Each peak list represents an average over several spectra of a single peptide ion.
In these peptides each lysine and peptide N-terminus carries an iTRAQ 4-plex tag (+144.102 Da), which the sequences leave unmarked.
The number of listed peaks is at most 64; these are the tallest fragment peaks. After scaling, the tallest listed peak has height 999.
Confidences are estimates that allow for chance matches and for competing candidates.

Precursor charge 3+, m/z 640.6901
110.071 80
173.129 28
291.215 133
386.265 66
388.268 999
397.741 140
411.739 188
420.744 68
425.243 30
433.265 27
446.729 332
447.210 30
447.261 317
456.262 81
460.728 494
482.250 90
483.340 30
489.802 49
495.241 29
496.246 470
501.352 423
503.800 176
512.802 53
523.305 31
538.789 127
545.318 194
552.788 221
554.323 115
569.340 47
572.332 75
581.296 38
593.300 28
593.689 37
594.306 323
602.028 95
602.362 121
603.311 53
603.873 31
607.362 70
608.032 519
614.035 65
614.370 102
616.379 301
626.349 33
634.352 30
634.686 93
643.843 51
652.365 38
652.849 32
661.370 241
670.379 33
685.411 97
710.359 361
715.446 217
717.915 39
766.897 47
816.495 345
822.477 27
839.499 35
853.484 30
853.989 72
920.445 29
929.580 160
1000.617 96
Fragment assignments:
- 388.268: y2
- 608.032: p-H3PO4^3
- 460.728: b6^2
- 496.246: b7^2
- 501.352: y3
- 710.359: b11^2
- 816.495: y6
- 594.306: b9-H2O^2
- 447.261: b7-H3PO4^2
- 616.379: y4
- 661.370: b11-H3PO4^2
- 552.788: b8^2
- 715.446: y5
- 411.739: b6-H3PO4^2
- 503.800: b8-H3PO4^2
- 929.580: y7
- 291.215: y1
- 554.323: b9-H3PO4^2
- 685.411: b5-H3PO4
- 1000.617: y8
- 634.686: p-H2O^3
- 110.071: H immonium
- 572.332: b4-H3PO4
- 603.311: b9^2
- 643.843: b10-H2O^2
- 569.340: y9^2
- 766.897: b12^2
- 717.915: b12-H3PO4^2
- 652.849: b10^2
- 425.243: internal-VDLP
- 483.340: y3-H2O
- 920.445: b6
- 822.477: b6-H3PO4
Call: TRTS[Phospho]LHALTVDLPK, weak or T[Phospho]RTSLHALTVDLPK, very weak or TRT[Phospho]SLHALTVDLPK, very weak
The doubt is over which residue is modified.
Species: Mus musculus

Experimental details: The analysed material came from Mus musculus. These are HCD spectra.